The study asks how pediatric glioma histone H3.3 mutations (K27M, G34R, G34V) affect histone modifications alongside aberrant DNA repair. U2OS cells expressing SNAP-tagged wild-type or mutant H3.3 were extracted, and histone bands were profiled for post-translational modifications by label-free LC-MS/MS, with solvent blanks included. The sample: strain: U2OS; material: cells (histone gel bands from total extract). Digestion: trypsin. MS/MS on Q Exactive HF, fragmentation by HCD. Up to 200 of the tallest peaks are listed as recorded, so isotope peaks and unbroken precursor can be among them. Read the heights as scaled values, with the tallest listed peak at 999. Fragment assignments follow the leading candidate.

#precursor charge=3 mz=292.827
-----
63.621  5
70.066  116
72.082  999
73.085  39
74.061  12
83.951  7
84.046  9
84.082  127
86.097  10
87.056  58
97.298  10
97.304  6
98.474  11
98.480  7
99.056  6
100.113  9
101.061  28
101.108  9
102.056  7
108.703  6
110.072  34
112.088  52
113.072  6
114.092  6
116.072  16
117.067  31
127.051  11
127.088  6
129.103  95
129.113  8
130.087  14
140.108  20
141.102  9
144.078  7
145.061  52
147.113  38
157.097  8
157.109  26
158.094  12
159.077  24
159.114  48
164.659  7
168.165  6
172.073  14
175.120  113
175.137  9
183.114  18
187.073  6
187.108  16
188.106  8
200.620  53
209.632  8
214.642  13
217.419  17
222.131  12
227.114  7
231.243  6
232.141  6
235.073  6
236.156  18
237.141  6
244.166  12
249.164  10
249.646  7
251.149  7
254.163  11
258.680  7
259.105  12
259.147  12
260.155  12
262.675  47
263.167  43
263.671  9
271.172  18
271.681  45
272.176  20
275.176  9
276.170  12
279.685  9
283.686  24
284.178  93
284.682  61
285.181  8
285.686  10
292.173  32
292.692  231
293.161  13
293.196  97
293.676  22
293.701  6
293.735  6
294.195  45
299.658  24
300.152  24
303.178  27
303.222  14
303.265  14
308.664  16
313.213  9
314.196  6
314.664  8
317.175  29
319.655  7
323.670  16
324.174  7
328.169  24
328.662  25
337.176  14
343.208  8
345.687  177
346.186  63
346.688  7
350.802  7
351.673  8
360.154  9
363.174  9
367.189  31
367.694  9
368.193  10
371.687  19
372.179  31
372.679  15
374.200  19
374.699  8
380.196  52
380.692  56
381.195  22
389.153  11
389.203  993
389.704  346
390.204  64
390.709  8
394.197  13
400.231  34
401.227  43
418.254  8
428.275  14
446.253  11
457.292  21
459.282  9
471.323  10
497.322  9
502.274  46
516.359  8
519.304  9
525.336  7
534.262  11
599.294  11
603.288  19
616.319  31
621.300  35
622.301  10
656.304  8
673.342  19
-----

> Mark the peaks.
y1 +R at 175.120, y3 +SR at 418.254, y3++ at 209.632, y4 +T at 519.304, y4++ at 260.155, y5++ +N at 317.175, y6++ +G at 345.687, y7++ +S at 389.203, b2 +VS at 187.108, y1-H2O at 157.109, y1-NH3 at 158.094, y2-H2O at 313.213, y2-NH3 at 314.196, y3-NH3 at 401.227, y4-NH3 at 502.274, y4-H2O++ at 251.149, y5-NH3 at 616.319, y5-NH3++ at 308.664, y6-NH3 at 673.342, y6-NH3++ at 337.176, y7-H2O++ at 380.196, y7-NH3++ at 380.692, a2 at 159.114, int SG-CO at 117.067, int SG-H2O at 127.051, int GN-CO at 144.078, int SG at 145.061, int GN at 172.073, int SGN at 259.105, int SGNT at 360.154, Imm-V at 72.082, Imm-T at 74.061, Imm-N at 87.056, Imm-R-NH3 at 112.088, Imm-R at 129.113, Imm-V M+1 at 73.085, y6++ M+1 at 346.186, y6++ M+2 at 346.688, y7-NH3++ M+1 at 381.195, y7++ M+1 at 389.704, y7++ M+2 at 390.204, y7++ M+3 at 390.709

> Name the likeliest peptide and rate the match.
- VSGNTSRR, 0.99

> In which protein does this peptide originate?
Heterogeneous nuclear ribonucleoproteins C1/C2 (HNRNPC, P07910), residues 161 to 168.